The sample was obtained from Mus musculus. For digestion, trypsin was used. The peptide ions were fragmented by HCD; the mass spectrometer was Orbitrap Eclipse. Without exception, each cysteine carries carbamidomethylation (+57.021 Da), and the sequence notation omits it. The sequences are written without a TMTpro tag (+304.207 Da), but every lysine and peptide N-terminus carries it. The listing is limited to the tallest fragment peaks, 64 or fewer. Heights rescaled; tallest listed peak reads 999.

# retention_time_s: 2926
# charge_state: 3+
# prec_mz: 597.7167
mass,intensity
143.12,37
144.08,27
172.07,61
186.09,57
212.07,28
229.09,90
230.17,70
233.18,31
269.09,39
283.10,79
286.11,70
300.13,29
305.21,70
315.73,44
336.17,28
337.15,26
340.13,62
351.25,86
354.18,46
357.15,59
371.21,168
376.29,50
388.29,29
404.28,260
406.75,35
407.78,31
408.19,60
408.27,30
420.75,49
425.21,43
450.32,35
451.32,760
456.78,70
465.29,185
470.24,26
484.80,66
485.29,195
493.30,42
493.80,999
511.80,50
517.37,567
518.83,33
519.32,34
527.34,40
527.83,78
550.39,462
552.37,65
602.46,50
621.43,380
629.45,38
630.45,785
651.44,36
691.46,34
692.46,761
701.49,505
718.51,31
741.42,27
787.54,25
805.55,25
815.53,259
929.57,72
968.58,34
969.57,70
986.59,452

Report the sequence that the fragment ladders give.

Neutral mass 1790.128 Da (precursor m/z 597.7167, 3+).

Start at 19.018 (water plus a proton) and follow the y series from the C-terminus:
y1 451.32: +432.30 = K(+304.21)
y2 550.39: +99.07 = V
y3 621.43: +71.04 = A
y4 692.46: +71.03 = A
y5 805.55: +113.09 = L/I
Delta mass, final y ion to intact peptide (MH+): 985.59 = a gap, not read here

From the N-terminus, the b series, with one proton (1.007) as its origin:
b1 404.28: +403.27 = V with the terminal +304.21
b2 517.37: +113.09 = L/I
b3 630.45: +113.08 = L/I
b4 701.49: +71.04 = A
b5 815.53: +114.04 = N
b6 929.57: +114.04 = N
b7 986.59: +57.02 = G

The peptide assignment is VLIANNGIAAVK, for which the calculated mass is 1790.127 Da. Caveat: nothing in these steps tells L from I.

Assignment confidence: confident
Peak annotations: 144.08 int NG-CO | 172.07 int NG | 186.09 int AN | 229.09 int NN | 286.11 int NNG | 300.13 int ANN | 305.21 intact tag | 357.15 int ANNG | 376.29 a1 | 404.28 b1 | 451.32 y1 | 517.37 b2 | 550.39 y2 | 602.46 a3 | 621.43 y3 | 630.45 b3 | 692.46 y4 | 701.49 b4 | 787.54 a5 | 805.55 y5 | 815.53 b5 | 929.57 b6 | 968.58 b7-H2O | 969.57 b7-NH3 | 986.59 b7